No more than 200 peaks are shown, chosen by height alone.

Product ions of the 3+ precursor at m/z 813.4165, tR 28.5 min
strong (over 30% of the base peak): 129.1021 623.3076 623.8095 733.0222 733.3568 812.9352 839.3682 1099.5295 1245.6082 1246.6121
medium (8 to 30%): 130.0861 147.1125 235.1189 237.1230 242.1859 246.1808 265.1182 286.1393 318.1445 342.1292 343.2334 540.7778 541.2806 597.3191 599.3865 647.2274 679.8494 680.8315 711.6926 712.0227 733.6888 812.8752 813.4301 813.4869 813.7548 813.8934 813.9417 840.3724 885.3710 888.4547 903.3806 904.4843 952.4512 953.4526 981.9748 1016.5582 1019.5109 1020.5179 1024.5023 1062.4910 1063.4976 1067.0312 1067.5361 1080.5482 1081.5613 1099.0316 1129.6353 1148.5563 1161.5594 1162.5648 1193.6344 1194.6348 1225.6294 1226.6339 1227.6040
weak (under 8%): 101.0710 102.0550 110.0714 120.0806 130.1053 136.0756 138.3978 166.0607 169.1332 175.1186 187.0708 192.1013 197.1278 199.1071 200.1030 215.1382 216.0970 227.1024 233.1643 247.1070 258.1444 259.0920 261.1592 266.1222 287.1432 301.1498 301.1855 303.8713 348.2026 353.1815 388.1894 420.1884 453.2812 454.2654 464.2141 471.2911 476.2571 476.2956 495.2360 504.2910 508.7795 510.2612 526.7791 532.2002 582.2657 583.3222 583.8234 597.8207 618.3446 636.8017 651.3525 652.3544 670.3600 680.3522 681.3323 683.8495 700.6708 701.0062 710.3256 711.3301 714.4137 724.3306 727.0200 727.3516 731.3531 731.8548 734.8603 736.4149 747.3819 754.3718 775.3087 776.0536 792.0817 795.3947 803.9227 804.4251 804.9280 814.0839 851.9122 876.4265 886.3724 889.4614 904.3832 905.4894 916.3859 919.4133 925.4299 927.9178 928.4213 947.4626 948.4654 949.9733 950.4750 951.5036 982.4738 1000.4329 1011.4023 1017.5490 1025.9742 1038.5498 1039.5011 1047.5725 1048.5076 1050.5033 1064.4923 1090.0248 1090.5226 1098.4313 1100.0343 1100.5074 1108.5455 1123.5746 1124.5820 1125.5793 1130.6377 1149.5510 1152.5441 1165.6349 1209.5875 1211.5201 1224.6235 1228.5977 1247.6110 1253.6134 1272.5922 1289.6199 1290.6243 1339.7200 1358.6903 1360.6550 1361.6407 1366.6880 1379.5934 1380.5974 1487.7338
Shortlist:
  IKPHLM[Oxidation]SQELPEDW[Trp->Kynurenin]DKQPVK	high
Modifications: oxidation on M6 and oxidation to kynurenine on W14 | Molecular formula: C108H172N28O34S | Calculated monoisotopic mass: 2437.2311 Da | Matched intensity: 57% | Bond coverage: 17 of 19 | Protein's organism: Homo sapiens | Stretches of unproven order: I1-K2, S7-Q8
Fragment assignments:
y1: 147.11
y2: 246.18
y3: 343.23
y4: 471.29
y5: 599.39
y6: 714.41
y7: 904.48
y8: 1019.51
y8 2+: 510.26
y9: 1148.56
y10: 1245.61
y10 2+: 623.31
y11: 1358.69
y11 2+: 679.85
y12: 1487.73
y14 2+: 851.91
y15 2+: 925.43
y16 2+: 981.97
y17 2+: 1050.50
y17 3+: 700.67
y18 2+: 1099.03
y18 3+: 733.02
b2: 242.19
b4: 476.30
b6: 736.41
b8: 951.50
b8 2+: 476.26
b9: 1080.55
b9 2+: 540.78
b10: 1193.63
b10 2+: 597.32
b17 2+: 1048.51
y1-H2O: 129.10
y1-NH3: 130.09
y4-H2O: 453.28
y4-NH3: 454.27
y10-H2O: 1227.60
y16-CH4SO 2+: 949.97
y18-CH4SO 2+: 1067.03
y18-H2O 2+: 1090.02
b10-CH4SO: 1129.64
b17-H2O 2+: 1039.50
a10: 1165.63
p-CH4SO 3+: 792.08
int PV-CO: 169.13
int PV: 197.13
int PE-CO: 199.11
int SQ: 216.10
int PE: 227.10
int PH: 235.12
int PED: 342.13
int PHL: 348.20
int PHLM[Oxidation]: 495.24
int PEDW[Trp->Kynurenin]: 532.20
int PHLM[Oxidation]S: 582.27
int PEDW[Trp->Kynurenin]D: 647.23
int PHLM[Oxidation]SQ: 710.33
immonium Q: 101.07
immonium E: 102.06
immonium H: 110.07
y1-H2O iso1: 130.11
b9 2+ iso1: 541.28
b10 2+ iso1: 597.82
y10 2+ iso1: 623.81
y11 2+ iso1: 680.35
y17 3+ iso1: 701.01
int PHLM[Oxidation]SQ iso1: 711.33
y18 3+ iso1: 733.36
y18 3+ iso2: 733.69
y7 iso1: 905.49
y16-CH4SO 2+ iso1: 950.48
y16 2+ iso1: 982.47
y8 iso1: 1020.52
y18-CH4SO 2+ iso1: 1067.54
y18-H2O 2+ iso1: 1090.52
y18 2+ iso1: 1099.53
y18 2+ iso2: 1100.03
b10-CH4SO iso1: 1130.64
y9 iso1: 1149.55
b10 iso1: 1194.63
y10-H2O iso1: 1228.60
y10 iso1: 1246.61
y10 iso2: 1247.61

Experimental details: The sample analysed here came from Homo sapiens. Recorded for this sample: material: right atrium biopsy; clinical group: mitral valve regurgitation; fraction: 4. The protein sample was treated with trypsin for digestion. Fragmentation was carried out by HCD, with Q Exactive as the instrument.